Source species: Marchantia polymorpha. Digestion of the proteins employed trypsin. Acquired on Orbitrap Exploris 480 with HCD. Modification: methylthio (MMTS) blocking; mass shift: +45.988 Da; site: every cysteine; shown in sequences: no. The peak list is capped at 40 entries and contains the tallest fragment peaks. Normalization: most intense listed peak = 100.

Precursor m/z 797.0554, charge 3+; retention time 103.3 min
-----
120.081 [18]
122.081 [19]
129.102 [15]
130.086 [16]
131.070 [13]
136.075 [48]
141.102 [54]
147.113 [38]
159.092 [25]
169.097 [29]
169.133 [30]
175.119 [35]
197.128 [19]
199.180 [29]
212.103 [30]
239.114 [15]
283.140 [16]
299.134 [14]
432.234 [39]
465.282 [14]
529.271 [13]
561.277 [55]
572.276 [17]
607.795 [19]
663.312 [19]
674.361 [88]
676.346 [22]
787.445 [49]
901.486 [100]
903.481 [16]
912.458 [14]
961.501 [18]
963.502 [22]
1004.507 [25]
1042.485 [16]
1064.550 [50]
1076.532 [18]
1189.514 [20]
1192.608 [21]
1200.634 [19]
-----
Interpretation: APNSILHTESM[+15.9949]QYNLIEWAR
Conf.: 99%
Other candidates: nothing close
Elemental formula: C105H161N29O33S | Precursor mass error: -3.7 ppm | Matched intensity: 62% | Bond coverage: 10 of 19 | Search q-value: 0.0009 | Measured neutral mass: 2388.144 Da | Residues whose order the peaks leave open: A1-P2, S4-M11, W18-A19
Annotation:
175.119 → y1
432.234 → y3
561.277 → y4
674.361 → y5
787.445 → y6
901.486 → y7
1064.550 → y8
1192.608 → y9
169.097 → b2
283.140 → b3
663.312 → b12 2+
141.102 → a2
212.103 → PN internal
239.114 → HT internal
299.134 → PNS internal
465.282 → ILHT internal
136.075 → immonium Y
159.092 → immonium W